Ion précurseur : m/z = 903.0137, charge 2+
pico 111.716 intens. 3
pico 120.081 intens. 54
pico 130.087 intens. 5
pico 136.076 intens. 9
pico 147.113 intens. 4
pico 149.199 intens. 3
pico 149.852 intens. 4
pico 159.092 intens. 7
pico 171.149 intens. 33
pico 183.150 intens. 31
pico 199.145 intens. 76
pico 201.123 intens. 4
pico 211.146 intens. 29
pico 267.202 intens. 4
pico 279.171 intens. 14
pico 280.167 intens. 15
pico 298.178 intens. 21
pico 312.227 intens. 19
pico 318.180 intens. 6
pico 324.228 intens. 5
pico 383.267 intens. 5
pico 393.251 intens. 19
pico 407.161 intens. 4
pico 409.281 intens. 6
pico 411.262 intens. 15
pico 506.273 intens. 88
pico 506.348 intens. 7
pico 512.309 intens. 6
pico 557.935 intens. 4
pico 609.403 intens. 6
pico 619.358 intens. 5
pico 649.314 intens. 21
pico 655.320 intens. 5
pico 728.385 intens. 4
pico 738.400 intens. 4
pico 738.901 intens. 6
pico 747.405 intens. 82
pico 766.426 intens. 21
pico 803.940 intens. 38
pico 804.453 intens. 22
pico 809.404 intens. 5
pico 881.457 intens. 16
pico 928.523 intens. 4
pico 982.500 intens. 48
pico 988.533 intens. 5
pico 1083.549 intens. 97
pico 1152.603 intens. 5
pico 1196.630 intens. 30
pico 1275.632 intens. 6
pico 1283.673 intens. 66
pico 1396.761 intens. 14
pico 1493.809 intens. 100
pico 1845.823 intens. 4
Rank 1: VVLPLSITTDFIPSFR
Confidence in the match: very high
Modified residues: none; Calculated monoisotopic mass: 1804.0135 Da; Mass error: -0.3 ppm; Backbone bonds with an ion: 11 of 15; From protein: Complement C3 (C3, P01024); Residues: 515-530; Observed mass: 1804.013 Da; Residues whose order the peaks leave open: P13-R16
Peak labels: 506.27 y4; 619.36 y5; 766.43 y6; 881.46 y7; 982.50 y8; 1083.55 y9; 1196.63 y10; 1283.67 y11; 1396.76 y12; 1493.81 y13; 747.41 y13++; 803.94 y14++; 199.15 b2; 312.23 b3; 409.28 b4; 609.40 b6; 738.40 y13-H2O++; 738.90 y13-NH3++; 171.15 a2; 183.15 LP-CO internal; 201.12 LS internal; 211.15 LP internal; 280.17 PLS-H2O internal; 298.18 PLS internal; 324.23 LPL internal; 411.26 LPLS internal; 512.31 PLSIT internal; 120.08 F immonium

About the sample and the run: Source species: Homo sapiens. Experimental condition: material: saliva; clinical group: healthy. Ion dissociation was performed by HCD.